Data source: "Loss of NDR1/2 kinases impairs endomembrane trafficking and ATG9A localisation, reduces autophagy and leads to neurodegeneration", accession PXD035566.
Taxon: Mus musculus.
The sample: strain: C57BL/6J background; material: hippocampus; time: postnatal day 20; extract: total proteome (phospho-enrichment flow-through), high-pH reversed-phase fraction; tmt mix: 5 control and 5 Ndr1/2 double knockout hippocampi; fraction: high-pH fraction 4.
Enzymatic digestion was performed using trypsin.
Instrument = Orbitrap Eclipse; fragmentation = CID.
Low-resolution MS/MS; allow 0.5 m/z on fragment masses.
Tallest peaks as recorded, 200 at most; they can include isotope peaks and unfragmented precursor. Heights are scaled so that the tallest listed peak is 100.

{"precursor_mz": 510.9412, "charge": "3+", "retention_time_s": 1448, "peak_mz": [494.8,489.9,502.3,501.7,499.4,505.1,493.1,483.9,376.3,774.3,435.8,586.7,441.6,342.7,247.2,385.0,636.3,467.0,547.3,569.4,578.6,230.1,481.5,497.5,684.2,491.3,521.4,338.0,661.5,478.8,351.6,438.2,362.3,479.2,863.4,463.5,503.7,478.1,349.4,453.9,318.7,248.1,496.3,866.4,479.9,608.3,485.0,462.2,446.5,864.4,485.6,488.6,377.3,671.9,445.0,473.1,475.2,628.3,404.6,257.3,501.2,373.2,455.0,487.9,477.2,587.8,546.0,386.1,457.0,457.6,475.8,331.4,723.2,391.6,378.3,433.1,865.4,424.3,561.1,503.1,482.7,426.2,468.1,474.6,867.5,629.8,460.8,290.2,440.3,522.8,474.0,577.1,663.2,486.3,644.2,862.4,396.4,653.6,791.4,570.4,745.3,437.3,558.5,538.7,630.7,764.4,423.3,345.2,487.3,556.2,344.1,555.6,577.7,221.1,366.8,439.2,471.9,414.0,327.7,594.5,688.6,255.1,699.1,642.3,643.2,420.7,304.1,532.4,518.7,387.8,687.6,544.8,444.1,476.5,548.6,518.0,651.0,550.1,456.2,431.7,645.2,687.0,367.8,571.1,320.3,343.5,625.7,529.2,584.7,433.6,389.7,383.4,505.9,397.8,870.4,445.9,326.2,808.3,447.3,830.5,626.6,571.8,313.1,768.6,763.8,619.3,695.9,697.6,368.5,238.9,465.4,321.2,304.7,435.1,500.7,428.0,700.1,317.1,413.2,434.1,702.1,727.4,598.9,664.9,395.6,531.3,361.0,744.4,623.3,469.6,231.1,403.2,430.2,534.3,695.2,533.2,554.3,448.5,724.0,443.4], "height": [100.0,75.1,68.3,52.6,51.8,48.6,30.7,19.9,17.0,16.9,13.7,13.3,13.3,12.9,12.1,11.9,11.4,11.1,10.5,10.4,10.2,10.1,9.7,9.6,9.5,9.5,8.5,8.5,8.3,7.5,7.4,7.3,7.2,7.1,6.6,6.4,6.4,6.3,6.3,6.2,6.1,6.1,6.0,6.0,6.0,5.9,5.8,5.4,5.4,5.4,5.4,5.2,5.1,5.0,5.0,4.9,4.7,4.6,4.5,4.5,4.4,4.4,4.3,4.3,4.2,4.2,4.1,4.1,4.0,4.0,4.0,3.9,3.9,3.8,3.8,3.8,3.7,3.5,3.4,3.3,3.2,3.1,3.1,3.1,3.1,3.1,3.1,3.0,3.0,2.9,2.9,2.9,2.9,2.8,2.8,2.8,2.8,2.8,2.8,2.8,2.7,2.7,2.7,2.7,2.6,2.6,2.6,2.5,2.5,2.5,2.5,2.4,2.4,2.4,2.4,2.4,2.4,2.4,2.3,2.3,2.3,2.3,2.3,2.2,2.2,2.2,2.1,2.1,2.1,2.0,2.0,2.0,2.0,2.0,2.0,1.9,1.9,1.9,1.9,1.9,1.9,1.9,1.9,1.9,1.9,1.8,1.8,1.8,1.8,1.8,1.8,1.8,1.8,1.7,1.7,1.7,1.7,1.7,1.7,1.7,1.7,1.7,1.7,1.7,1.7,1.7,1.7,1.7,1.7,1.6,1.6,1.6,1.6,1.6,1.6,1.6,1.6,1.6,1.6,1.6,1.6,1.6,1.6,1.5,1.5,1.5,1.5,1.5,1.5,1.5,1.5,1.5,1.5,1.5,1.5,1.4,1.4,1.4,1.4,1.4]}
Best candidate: [TMT6plex]-AHAVDM[Oxidation]NGNK[TMT6plex] (confidence 99%)
Formula: C58[13C]8H109N17[15N]2O20S
Calculated mass: 1529.8026 Da
Mass error: -0.5 ppm
Matched intensity: 24%
Bond coverage: 6 of 9
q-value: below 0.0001
Source protein: Cadherin-4 (Cdh4, P39038)
Residues: 244-253
Observed mass: 1529.802 Da
Annotated peaks: 376.3: y1 | 377.3: y1 isotope | 435.8: b6^2 | 438.2: b2 | 439.2: b2 isotope | 483.9: b7-H2O^2 | 489.9: y2 | 491.3: b3-H2O | 493.1: b7^2 | 505.1: p-H2O^3 | 521.4: b8^2 | 547.3: y3 or y8^2 | 569.4: b9-H2O^2 | 578.6: b9^2 | 608.3: b4 | 661.5: y4